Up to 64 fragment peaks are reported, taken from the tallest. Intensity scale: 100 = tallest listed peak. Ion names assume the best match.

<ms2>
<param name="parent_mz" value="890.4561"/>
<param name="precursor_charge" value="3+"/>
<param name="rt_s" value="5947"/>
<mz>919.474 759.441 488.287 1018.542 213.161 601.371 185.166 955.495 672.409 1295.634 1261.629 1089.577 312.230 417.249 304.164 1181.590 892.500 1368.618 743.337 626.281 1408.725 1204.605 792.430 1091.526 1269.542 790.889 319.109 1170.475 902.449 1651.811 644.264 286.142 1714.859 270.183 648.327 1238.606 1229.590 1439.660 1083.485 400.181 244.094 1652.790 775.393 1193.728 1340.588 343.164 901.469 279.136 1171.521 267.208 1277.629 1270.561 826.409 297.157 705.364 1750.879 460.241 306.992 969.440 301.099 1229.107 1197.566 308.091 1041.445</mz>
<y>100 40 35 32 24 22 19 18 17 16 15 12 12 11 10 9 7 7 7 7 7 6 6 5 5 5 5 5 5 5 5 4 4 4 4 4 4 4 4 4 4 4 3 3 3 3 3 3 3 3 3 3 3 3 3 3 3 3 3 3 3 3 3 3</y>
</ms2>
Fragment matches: y2 at 304.164; y3 at 417.249; y4 at 488.287; y5 at 601.371; y6 at 672.409; y7 at 759.441; y8 at 919.474; y8^2 at 460.241; y9 at 1018.542; y10 at 1089.577; y11 at 1204.605; y12 at 1261.629; y17 at 1714.859; y23^2 at 1229.107; b2 at 213.161; b3 at 312.230; b7 at 792.430; b8 at 955.495; b10 at 1181.590; b11 at 1238.606; b12 at 1295.634; b12^2 at 648.327; b13 at 1408.725; b15^2 at 790.889; b16 at 1651.811; b16^2 at 826.409; b17 at 1750.879; b21^2 at 1091.526; y8-18 at 901.469; y8-17 at 902.449; b12-18 at 1277.629; a2 at 185.166; int EGG at 244.094; int LGD at 286.142; int C[Carbamidomethyl]SA-18 at 301.099; int C[Carbamidomethyl]SA at 319.109; int GLGD at 343.164
Peptide: IVVVEDHYPEGGLGDAVC[Carbamidomethyl]SAIALER
Chance of being right: 99%
Modifications: carbamidomethylation on C18 | Elemental formula: C116H185N31O39S | Precursor mass error: +11.2 ppm | Bond coverage: 18 of 24 | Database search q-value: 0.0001 | From protein: transketolase (A0A4D5RFS1) | Location: 173-197 | Taxon: Ixodes scapularis | Measured neutral mass: 2668.346 Da | Residues whose order the peaks leave open: I1-V2, V4-H7, P9-E10, E24-R25

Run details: Species listed for the study: Ixodes scapularis and Oryctolagus cuniculus. Sample conditions: extract: urea protein extract, trypsin digest. For digestion, trypsin was used. MS instrument: Q Exactive HF.